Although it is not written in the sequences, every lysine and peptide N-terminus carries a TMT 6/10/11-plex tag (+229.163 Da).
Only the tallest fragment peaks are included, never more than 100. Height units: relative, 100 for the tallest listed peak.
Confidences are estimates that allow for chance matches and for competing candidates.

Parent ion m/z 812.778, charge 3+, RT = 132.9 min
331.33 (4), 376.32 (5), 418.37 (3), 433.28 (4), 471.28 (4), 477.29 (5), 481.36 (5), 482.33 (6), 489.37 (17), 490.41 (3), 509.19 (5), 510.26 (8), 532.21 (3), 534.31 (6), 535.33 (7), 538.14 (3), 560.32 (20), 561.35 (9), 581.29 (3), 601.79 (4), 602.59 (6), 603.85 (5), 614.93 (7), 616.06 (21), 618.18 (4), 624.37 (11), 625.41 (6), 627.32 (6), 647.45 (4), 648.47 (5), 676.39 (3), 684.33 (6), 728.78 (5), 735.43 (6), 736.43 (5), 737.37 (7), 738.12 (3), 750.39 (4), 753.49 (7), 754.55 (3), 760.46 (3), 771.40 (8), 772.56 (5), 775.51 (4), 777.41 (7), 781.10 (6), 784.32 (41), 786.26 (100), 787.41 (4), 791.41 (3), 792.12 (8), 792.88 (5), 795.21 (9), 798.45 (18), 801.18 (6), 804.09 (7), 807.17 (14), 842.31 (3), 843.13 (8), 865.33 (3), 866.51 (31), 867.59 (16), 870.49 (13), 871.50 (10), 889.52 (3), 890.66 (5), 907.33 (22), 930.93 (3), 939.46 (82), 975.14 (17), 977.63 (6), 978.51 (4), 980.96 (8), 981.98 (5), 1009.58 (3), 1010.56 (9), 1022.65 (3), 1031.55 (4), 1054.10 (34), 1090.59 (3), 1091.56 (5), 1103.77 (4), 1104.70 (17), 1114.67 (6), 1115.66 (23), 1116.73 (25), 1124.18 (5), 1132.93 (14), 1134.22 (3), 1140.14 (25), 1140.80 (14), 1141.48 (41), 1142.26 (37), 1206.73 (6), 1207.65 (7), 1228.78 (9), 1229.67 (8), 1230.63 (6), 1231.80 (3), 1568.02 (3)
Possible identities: none found
Observed mass: 2435.312 Da

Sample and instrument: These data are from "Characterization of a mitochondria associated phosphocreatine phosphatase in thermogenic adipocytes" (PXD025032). Biological source: Mus musculus. Enzyme used for proteolysis: trypsin. Run on Orbitrap Fusion Lumos, fragmented with CID. Low-resolution MS/MS; allow 0.5 m/z on fragment masses.